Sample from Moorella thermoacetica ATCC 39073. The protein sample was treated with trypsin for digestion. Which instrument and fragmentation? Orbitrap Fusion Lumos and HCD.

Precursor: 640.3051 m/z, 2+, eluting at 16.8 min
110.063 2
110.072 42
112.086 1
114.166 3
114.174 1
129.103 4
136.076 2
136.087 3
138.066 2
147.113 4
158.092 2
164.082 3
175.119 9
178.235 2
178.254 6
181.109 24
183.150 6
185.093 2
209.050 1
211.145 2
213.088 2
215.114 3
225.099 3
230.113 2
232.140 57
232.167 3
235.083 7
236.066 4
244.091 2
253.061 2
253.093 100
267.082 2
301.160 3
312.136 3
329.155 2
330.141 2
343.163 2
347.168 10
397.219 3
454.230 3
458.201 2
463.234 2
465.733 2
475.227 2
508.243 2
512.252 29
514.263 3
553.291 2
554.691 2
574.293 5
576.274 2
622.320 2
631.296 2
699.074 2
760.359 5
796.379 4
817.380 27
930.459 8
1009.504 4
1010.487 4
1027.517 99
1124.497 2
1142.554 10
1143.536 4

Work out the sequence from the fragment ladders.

From precursor m/z 640.3051 and charge 2+, the neutral mass comes to 1278.596 Da.

We read the y series from the C-terminus, starting from water plus a proton (19.018):
y1 175.119: +156.101 = R
y2 232.140: +57.021 = G
y3 347.168: +115.028 = D
y4 475.227: +128.059 = Q
y5 574.293: +99.066 = V
y 760.359: +186.066 = possibly W, or A + D, or E + G
y 817.380: +57.021 = G
y 930.459: +113.079 = L/I
y 1027.517: +97.058 = P
y 1142.554: +115.037 = D
Last y ion to whole peptide (MH+): 137.05 = H

The b ions, taken from the N-terminus, build up from a proton (1.007):
b2 253.093: +252.086 = possibly D + H
b4 463.234: +210.141 = possibly L/I + P

These steps get as far as HDPLG<gap 186.066>VQDGR, leaving the gaps open. Any L could be I.

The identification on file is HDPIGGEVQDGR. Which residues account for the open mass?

The gap of 186.066 is GE, calculated 186.064.
Total: 1278.595 Da calculated, 1278.596 Da from the precursor.

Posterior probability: 99%
Ions assigned: 175.119 y1; 232.140 y2; 347.168 y3; 475.227 y4; 574.293 y5; 760.359 y7; 817.380 y8; 930.459 y9; 465.733 y9^2; 1027.517 y10; 514.263 y10^2; 1142.554 y11; 253.093 b2; 463.234 b4; 158.092 y1-NH3; 215.114 y2-NH3; 329.155 y3-H2O; 330.141 y3-NH3; 458.201 y4-NH3; 343.163 y6-H2O^2; 1009.504 y10-H2O; 1010.487 y10-NH3; 235.083 b2-H2O; 225.099 a2; 631.296 precursor-H2O^2; 183.150 int. PI-CO; 185.093 int. DP-CO; 211.145 int. PI; 213.088 int. DP; 244.091 int. QD; 454.230 int. PIGGE; 110.072 imm H; 112.086 imm R-NH3